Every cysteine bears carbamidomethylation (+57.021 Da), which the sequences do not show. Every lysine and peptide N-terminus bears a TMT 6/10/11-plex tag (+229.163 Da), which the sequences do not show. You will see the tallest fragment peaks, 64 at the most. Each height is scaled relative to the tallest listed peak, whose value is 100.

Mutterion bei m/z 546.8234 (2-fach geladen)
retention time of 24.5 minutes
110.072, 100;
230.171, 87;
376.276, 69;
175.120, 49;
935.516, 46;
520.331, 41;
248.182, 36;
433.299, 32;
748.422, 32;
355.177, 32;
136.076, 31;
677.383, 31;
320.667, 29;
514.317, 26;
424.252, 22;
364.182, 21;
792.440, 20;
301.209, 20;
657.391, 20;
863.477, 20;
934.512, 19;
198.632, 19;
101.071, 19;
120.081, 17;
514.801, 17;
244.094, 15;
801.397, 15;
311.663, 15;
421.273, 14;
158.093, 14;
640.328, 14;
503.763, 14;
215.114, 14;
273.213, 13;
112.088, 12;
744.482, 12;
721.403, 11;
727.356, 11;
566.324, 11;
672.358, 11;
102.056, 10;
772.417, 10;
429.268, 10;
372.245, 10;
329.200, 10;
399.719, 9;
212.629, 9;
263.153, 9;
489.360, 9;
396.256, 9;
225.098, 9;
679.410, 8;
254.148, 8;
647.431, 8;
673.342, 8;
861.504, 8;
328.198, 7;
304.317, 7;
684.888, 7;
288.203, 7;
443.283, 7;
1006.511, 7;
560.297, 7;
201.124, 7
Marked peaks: y1 175.120 | y7 721.403 | y8 792.440 | b1 301.209 | b2 372.245 | b3 443.283 | b4 514.317 | b5 677.383 | b6 748.422 | b7 861.504 | y1-NH3 158.093 | y2-NH3 215.114 | y3-NH3 328.198 | a1 273.213 | Imm-R-NH3 112.088 | Imm-Y 136.076 | intact tag 230.171
Proposed sequence: AAAAYALGR (confidence 99%)
Theoretical neutral mass: 1091.6290 Da
Mass error: +2.9 ppm
Cleavages seen: 8 of 8
Source protein: Cullin-associated NEDD8-dissociated protein 2 (Cand2, Q9R0L4)
Protein positions: 916-924
Protein's organism: Rattus norvegicus
Observed mass: 1091.632 Da
Stretches of unproven order: none
Further peaks fit a co-eluting peptide: GHTDSVQDISFDHSGK (4+), giving y1 376.276 | b2 424.252 | y2 433.299 | y3 520.331 | b4 640.328 | y4 657.391 | b5 727.356 | y5 772.417

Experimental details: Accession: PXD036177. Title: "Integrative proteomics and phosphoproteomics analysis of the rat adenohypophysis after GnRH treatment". Derived from Rattus norvegicus. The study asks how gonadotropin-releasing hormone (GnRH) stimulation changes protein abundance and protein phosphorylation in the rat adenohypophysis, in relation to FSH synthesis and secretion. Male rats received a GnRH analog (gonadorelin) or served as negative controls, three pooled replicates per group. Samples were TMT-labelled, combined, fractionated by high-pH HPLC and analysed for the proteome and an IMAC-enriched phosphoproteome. Sample details: material: adenohypophysis; multiplexed conditions: negative control and GnRH (gonadorelin) treated. Protease for the digest: trypsin. Fragmentation: HCD; instrument: Q Exactive HF.